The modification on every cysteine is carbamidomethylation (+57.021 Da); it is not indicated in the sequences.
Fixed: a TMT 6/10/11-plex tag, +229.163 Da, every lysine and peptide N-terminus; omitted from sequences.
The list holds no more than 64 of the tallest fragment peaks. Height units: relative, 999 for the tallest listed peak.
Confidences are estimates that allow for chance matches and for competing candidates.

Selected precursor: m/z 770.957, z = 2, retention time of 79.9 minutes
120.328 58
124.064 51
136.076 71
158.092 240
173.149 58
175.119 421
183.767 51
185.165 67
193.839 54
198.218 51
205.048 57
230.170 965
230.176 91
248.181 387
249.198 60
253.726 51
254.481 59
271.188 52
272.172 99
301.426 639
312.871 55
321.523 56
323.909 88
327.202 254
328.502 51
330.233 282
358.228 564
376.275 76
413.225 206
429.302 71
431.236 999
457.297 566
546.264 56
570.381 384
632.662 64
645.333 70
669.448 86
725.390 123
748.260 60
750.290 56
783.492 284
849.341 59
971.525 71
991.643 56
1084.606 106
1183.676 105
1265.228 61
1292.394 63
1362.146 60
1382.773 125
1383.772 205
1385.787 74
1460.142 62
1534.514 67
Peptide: QVIVNLVDQAGR
Confidence in the match: 99%
Elemental formula: C64[13C]4H118N19[15N]O20 | Calculated monoisotopic mass: 1539.8936 Da | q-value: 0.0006 | Measured neutral mass: 1539.899 Da
Peak identities: [(175.119, "y1"), (431.236, "y4"), (546.264, "y5"), (645.333, "y6"), (971.525, "y9"), (1084.606, "y10"), (1183.676, "y11"), (358.228, "b1"), (457.297, "b2"), (570.381, "b3"), (669.448, "b4"), (783.492, "b5"), (158.092, "y1-NH3"), (413.225, "y4-H2O"), (330.233, "a1"), (429.302, "a2"), (327.202, "IVN internal"), (230.170, "intact tag")]

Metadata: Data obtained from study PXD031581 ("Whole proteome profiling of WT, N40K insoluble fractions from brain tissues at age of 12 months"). The sample was prepared from Mus musculus. Conditions of this sample: run type: fraction series; material: hippocampus; time: 12 months of age; extract: RIPA-insoluble fraction (8 M urea, 2% SDS); tmt mix: wild type and N40K transgenic; fraction: 25. The proteins had been digested by trypsin. Fragmentation: HCD; instrument: Q Exactive HF.